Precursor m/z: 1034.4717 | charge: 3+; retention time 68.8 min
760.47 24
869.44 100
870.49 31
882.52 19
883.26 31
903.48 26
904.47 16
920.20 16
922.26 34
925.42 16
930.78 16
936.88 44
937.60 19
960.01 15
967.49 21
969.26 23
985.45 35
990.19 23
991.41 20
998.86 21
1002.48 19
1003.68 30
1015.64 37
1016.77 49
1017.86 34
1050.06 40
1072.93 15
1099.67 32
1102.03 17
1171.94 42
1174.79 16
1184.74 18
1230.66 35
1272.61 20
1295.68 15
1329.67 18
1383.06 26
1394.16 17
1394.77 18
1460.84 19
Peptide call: TEVEETAGSVPAEELVEM[Oxidation]DAEPQEAEPAK - probable, 90%
Theoretical neutral mass: 3100.3918 Da
Precursor mass error: +0.5 ppm
Intensity explained: 37%
Bonds covered: 9 of 28
Species: Homo sapiens
Precursor neutral mass: 3100.393 Da
Residues the ladder does not order: T1-A7, G8-S9, P11-V16, E17-M18, D19-A20, P22-A25, P27-K29
Peaks accounted for:
* 760.47 = b7+
* 869.44 = y8+
* 870.49 = y8+ M+1
* 998.86 = y9+
* 1003.68 = b10+
* 1050.06 = y19++
* 1099.67 = y20++
* 1171.94 = y22++
* 1184.74 = y11+
* 1329.67 = b25++
* 1394.16 = b26++
* 1460.84 = y13+

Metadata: In terms of species, the sample is from Homo sapiens. Experimental condition: strain: HUVEC; material: cells. Peptides were produced with trypsin as the protease. Instrument: LTQ Orbitrap Elite, CID. Fragments were measured at unit resolution, so match them within 0.5 m/z.